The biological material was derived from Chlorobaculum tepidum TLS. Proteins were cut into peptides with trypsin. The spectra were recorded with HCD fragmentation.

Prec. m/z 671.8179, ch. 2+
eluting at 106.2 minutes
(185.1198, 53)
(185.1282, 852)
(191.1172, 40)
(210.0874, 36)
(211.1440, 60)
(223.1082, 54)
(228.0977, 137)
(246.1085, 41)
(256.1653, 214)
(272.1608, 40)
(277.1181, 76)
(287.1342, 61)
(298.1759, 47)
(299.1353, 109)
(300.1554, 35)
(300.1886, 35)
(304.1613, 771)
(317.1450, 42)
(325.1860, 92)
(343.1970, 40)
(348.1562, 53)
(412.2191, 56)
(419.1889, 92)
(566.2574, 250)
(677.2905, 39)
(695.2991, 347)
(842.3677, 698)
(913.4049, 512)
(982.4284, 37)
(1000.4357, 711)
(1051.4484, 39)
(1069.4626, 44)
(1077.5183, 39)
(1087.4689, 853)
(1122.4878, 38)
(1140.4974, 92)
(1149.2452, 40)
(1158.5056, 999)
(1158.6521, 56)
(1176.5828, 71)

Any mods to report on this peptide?
No modifications to list.

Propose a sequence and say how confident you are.
ALASSAFEFDER
Match probability: 99%

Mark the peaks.
1158.5056: y10 | 1087.4689: y9 | 185.1282: b2 | 304.1613: y2 | 1000.4357: y8 | 842.3677: y6 | 913.4049: y7 | 695.2991: y5 | 566.2574: y4 | 256.1653: b3 | 228.0977: internal-ASS-H2O | 419.1889: y3 | 1140.4974: y10-H2O | 325.1860: b4-H2O | 277.1181: internal-FE | 287.1342: y2-NH3 | 412.2191: b5-H2O | 348.1562: internal-AFE | 1069.4626: y9-H2O | 317.1450: internal-ASSA | 246.1085: internal-ASS | 272.1608: internal-LAS | 343.1970: b4 | 677.2905: y5-H2O | 982.4284: y8-H2O

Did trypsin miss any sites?
Missed sites: 0.

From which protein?
Transcriptional regulator, putative (CT0903, Q8KDZ1), residues 75 to 86.

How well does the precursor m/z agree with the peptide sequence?
Taking 671.8173 as the calculated m/z, the error equals +0.9 ppm.